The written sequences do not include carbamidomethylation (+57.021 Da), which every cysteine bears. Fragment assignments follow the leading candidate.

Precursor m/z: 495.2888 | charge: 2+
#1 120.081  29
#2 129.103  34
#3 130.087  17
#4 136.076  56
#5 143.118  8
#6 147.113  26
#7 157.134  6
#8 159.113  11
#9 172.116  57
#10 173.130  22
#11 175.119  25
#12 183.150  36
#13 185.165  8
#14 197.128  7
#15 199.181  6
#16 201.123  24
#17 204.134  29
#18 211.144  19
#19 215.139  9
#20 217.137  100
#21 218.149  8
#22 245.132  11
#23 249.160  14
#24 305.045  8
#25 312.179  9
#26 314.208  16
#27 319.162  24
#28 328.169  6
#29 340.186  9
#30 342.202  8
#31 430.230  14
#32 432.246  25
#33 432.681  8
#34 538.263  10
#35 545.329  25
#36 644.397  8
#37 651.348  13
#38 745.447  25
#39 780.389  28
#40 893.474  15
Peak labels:
ion	m/z
y1+ +K	147.113
y2+ +G	204.134
y3+ +D	319.162
y4+ +L	432.246
y5+ +I	545.329
y6+ +V	644.397
y7+ +T	745.447
b2+ +MI	245.132
y1-H2O+	129.103
y1-NH3+	130.087
b3-H2O+	328.169
a2+	217.137
ITV internal	314.208
ILD internal	342.202
Potential peptides:
* MITVILDGK	0.99
Theoretical neutral mass: 988.5627 Da
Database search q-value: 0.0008
Observed mass: 988.563 Da
Residues whose order the peaks leave open: M1-I2

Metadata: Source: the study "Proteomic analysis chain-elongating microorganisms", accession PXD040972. Sample details: organism: Clostridium kluyveri-dominated enrichment culture; material: cell pellet; medium: mineral medium. Digested with trypsin. Acquisition: HCD on Q Exactive.